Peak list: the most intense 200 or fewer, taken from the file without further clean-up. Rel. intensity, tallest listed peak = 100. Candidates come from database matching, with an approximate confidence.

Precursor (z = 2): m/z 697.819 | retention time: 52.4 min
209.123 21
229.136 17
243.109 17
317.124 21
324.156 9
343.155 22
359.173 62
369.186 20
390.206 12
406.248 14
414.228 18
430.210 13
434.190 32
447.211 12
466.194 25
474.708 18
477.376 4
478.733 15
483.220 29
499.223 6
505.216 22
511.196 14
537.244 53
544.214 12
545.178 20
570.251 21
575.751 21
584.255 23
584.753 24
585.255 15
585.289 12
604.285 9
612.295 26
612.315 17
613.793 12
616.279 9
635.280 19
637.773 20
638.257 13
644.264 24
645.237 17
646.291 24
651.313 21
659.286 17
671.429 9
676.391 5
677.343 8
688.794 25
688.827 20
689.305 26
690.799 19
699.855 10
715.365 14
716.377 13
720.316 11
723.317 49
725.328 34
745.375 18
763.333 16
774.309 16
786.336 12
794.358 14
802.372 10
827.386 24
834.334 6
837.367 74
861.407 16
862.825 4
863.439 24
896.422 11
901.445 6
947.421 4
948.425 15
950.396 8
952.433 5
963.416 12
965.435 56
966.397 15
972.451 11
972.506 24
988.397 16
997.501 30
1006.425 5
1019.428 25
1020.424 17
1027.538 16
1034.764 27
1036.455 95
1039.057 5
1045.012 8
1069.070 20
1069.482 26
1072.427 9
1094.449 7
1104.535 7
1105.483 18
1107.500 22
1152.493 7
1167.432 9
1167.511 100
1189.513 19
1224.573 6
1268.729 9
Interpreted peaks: 359.173 b3 | 390.206 y3 | 430.210 b4 | 474.708 y7-NH3++ | 483.220 y7++ | 537.244 y4 | 575.751 y9-NH3++ | 584.255 y9++ | 584.753 y9++ isotope | 585.255 y9++ 2nd isotope | 689.305 parent-NH3++ | 723.317 y5 | 837.367 y6 | 947.421 y7-H2O | 965.435 y7 | 988.397 b8-NH3 | 1019.428 y8-NH3 | 1020.424 y8-NH3 isotope | 1036.455 y8 | 1167.511 y9
Peptide matches: {"NLMAQNWM[Oxidation]TNR": "99%"}
Modified residues: oxidation on M8; Molecular formula: C57H91N19O18S2; Theoretical neutral mass: 1393.6231 Da; Matched intensity: 37%; Protein: TonB-linked outer membrane protein, SusC/RagA family (SAMN05444388_10228, A0A1M5IBV6); Location: 412-422; Species: Flavobacterium johnsoniae; Residues the ladder does not order: N1-L2, T9-R11

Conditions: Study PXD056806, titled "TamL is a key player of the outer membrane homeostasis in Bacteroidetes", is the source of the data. Organism of origin: Flavobacterium johnsoniae. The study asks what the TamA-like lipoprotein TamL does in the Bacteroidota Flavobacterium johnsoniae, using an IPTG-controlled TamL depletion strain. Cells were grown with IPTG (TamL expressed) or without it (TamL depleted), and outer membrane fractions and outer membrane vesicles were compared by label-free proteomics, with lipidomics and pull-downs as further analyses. Recorded for this sample: medium: CYE medium. The sample was digested using trypsin. Mass spectrometer: timsTOF Pro.